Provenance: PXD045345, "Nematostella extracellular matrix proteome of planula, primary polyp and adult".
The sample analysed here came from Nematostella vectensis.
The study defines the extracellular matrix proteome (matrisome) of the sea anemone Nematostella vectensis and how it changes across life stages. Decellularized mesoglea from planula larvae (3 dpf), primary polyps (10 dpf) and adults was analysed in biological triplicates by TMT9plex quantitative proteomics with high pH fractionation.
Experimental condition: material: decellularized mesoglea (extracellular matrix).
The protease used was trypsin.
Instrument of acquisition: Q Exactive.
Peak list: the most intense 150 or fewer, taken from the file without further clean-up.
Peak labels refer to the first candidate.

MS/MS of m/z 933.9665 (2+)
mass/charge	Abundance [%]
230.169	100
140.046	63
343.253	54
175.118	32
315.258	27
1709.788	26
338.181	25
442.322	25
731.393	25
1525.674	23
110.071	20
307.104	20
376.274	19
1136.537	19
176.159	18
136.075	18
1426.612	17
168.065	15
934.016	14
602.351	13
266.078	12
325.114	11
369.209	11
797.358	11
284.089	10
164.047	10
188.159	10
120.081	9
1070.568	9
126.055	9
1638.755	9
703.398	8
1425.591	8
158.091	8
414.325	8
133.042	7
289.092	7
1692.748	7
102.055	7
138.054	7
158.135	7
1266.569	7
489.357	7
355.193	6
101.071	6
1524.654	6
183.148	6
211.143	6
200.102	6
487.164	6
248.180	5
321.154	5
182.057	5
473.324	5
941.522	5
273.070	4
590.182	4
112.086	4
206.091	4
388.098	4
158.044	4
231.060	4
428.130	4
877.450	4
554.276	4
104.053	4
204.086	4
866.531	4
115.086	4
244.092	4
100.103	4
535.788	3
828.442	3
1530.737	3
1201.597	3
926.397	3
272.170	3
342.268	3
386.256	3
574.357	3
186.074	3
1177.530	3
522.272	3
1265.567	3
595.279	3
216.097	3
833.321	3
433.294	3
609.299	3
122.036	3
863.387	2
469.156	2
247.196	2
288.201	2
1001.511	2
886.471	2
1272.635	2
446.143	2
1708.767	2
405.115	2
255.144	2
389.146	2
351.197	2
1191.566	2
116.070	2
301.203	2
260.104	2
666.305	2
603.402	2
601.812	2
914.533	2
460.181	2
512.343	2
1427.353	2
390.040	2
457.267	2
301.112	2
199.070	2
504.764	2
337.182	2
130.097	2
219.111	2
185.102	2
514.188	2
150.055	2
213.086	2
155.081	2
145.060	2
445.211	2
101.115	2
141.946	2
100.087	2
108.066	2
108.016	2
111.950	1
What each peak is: 175.118 is y1 +R; 338.181 is y2 +Y; 595.279 is y4 +QE; 666.305 is y5 +A; 797.358 is y6 +M; 926.397 is y7 +E; 1136.537 is y9 +PI; 1265.567 is y10 +E; 1425.591 is y11 +C(cam); 1524.654 is y12 +V; 343.253 is b1 +(tmt)-L; 442.322 is b2 +V; 602.351 is b3 +C(cam); 731.393 is b4 +E; 828.442 is b5 +P; 941.522 is b6 +I; 1070.568 is b7 +E; 1201.597 is b8 +M; 1272.635 is b9 +A; 158.091 is y1-17; 321.154 is y2-17; 315.258 is a1; 414.325 is a2; 574.357 is a3; 703.398 is a4; 389.146 is internal VC(cam)E; 445.211 is internal IEMA; 460.181 is internal EMAQ; 101.071 is immonium Q; 102.055 is immonium E; 104.053 is immonium M; 112.086 is immonium R-17; 133.042 is immonium C(cam); 136.075 is immonium Y; 230.169 is cleaved tag
Match: (tmt)-LVC(cam)EPIEMAQEYR
Estimated probability: 99%
Mods: a TMT 6/10/11-plex tag on the N-terminus and carbamidomethylation on C3 | Chemical formula: C78[13C]4H132N19[15N]O25S2 | Calculated mass: 1865.9218 Da | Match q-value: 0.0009 | Order taken from the database: Q10-E11